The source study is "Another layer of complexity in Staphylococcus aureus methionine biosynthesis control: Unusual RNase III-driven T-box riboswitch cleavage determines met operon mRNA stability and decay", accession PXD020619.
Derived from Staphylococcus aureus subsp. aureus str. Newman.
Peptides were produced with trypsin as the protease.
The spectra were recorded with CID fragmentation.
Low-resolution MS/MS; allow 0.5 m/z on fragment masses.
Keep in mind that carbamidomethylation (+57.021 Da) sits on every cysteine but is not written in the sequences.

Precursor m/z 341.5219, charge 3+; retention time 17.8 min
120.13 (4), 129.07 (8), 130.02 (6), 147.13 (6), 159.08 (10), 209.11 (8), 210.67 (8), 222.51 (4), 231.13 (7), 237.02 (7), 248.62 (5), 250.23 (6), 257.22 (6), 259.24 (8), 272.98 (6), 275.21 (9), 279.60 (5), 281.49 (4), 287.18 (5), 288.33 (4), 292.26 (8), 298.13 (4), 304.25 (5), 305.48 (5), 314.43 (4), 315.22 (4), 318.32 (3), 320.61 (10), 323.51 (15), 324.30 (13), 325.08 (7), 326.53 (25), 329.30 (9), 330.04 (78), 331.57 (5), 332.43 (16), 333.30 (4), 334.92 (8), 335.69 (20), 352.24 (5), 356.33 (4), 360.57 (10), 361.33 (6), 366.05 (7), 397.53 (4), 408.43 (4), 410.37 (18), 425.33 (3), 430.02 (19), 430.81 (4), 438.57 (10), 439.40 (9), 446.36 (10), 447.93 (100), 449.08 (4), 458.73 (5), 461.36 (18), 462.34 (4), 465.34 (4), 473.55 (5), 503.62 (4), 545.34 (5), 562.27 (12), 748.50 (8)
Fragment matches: 147.13 (y1 +K); 275.21 (y2 +K); 461.36 (y3 +W); 360.57 (y6++ +GSN); 304.25 (b2 +FR); 447.93 (b4 +GS); 562.27 (b5 +N); 438.57 (y7++ or b7++); 335.69 (p-H2O+++); 159.08 (immonium W); 449.08 (b4 iso1); 462.34 (y3 iso1)
Possible sequences:
* FRGSNWKK (prob. 0.98)
Formula: C47H71N15O11 | Cleavages seen: 5 of 7 | From protein: Small ribosomal subunit protein uS4 (rpsD, A6QHQ3) | Protein's organism: Staphylococcus aureus | Order not fixed by the main ion series: F1-R2, G3-S4